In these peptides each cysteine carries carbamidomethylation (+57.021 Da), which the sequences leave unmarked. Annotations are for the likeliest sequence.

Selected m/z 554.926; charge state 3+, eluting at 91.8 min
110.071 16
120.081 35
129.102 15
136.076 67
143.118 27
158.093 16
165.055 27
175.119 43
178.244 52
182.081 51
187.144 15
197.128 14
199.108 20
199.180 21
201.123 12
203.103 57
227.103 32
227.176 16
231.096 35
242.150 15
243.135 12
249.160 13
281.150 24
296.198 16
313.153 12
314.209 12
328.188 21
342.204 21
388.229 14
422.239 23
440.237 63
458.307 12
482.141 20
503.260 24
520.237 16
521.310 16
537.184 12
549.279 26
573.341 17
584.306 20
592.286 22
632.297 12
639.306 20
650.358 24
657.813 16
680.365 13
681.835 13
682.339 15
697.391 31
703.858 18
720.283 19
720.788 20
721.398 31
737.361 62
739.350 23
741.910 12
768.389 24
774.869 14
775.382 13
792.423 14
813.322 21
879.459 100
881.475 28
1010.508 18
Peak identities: 120.081: immonium F | 136.076: immonium Y | 158.093: a2 | 175.119: y1 | 388.229: y3 | 503.260: y4 | 537.184: b5 | 632.297: y10^2+ | 681.835: y11^2+ | 682.339: y11^2+ isotope | 737.361: y6 | 739.350: y12^2+ | 774.869: y13^2+
Best match: NADVDLYISFDNVR with a sodium ion in place of a proton (+21.982 Da); the site is not settled, fairly confident
Source protein: D-xylose-binding periplasmic protein (Moth_2022, Q2RGX1)
Observed mass: 1661.756 Da

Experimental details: Organism: Moorella thermoacetica ATCC 39073. Sample conditions: strain: ATCC 39073. Proteolysis was carried out with trypsin. Which instrument and fragmentation? Orbitrap Fusion Lumos and HCD.